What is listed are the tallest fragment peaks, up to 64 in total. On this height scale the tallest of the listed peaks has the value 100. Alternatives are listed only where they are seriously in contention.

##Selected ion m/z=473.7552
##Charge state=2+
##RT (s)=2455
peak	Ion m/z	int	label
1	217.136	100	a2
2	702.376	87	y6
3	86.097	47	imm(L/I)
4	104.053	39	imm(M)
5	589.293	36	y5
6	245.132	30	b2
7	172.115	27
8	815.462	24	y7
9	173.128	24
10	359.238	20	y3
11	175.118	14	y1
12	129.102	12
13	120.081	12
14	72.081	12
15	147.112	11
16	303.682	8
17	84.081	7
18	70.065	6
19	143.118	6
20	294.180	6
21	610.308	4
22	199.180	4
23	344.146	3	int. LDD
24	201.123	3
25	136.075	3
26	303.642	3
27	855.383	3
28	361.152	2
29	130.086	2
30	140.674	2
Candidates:
- MLLDDLAR (confident, 99%)
Chemical formula: C40H71N11O13S
Bonds covered: 5 of 7
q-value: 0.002
Neutral mass: 945.496 Da
Order not fixed by the main ion series: L6-A7

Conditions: Taxonomy: Burkholderia sp. H5.7(2011). Experimental condition: strain: SRS-46; genome: SAMN08567954; material: cells; treatment: untreated (no uranium); dose: 0 µM uranium; time: 1 day; medium: 4 M medium with 0.04% yeast extract. Digestion: trypsin. The data come from Q Exactive.